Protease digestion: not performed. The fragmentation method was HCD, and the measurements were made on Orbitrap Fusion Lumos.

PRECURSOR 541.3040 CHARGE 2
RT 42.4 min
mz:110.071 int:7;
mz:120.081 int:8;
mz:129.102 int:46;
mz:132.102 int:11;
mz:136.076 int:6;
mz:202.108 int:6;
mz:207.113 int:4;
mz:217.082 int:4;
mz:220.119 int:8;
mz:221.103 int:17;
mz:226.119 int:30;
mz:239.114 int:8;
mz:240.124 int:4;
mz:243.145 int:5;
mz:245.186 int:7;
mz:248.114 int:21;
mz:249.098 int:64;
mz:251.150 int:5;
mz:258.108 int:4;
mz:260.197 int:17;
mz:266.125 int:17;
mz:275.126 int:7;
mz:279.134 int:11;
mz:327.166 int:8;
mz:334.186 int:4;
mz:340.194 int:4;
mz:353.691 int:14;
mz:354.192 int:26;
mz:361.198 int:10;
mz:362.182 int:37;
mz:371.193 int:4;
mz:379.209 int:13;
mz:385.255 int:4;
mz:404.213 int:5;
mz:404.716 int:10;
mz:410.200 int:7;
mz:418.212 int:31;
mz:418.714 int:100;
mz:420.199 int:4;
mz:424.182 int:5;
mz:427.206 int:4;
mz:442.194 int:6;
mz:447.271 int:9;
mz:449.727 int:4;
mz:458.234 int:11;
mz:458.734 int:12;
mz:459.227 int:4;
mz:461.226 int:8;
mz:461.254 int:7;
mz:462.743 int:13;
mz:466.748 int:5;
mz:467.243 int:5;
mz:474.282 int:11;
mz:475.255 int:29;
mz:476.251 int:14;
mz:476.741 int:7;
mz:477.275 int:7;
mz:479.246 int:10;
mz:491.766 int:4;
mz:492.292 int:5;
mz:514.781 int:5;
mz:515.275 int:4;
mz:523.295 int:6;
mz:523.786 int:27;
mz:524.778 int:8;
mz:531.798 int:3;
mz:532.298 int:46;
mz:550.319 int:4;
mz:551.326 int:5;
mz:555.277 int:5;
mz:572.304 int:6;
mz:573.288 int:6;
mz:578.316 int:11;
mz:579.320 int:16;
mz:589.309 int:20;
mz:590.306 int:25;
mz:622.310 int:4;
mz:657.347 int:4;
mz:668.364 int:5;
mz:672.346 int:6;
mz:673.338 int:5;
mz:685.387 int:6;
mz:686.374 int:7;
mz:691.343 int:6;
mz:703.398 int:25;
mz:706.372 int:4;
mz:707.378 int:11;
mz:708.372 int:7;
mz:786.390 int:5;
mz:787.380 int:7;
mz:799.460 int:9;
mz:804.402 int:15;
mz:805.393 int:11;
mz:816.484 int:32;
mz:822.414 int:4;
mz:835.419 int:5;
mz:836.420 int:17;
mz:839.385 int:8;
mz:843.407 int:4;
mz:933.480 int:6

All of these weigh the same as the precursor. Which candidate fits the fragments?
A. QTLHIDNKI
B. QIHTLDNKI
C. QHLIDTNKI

C, sequence QHLIDTNKI.

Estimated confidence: firm, 99%
Assigned peaks:
| m/z | ion |
|---|---|
| 132.102 | y1 |
| 260.197 | y2 |
| 703.398 | y6 |
| 816.484 | y7 |
| 477.275 | y8^2+ |
| 266.125 | b2 |
| 379.209 | b3 |
| 492.292 | b4 |
| 708.372 | b6 |
| 822.414 | b7 |
| 572.304 | y5-H2O |
| 573.288 | y5-NH3 |
| 685.387 | y6-H2O |
| 686.374 | y6-NH3 |
| 799.460 | y7-NH3 |
| 248.114 | b2-H2O |
| 249.098 | b2-NH3 |
| 361.198 | b3-H2O |
| 362.182 | b3-NH3 |
| 474.282 | b4-H2O |
| 589.309 | b5-H2O |
| 691.343 | b6-NH3 |
| 804.402 | b7-H2O |
| 933.480 | b8-NH3 |
| 466.748 | b8-H2O^2+ |
| 467.243 | b8-NH3^2+ |
| 532.298 | p-H2O^2+ |
| 110.071 | imm(H) |
Probable co-eluting peptide: NRAHVQELL, 2+, precursor 540.30. Ions: y2 245.186, b4 479.246, b5 578.316, b6 706.372, b7 835.419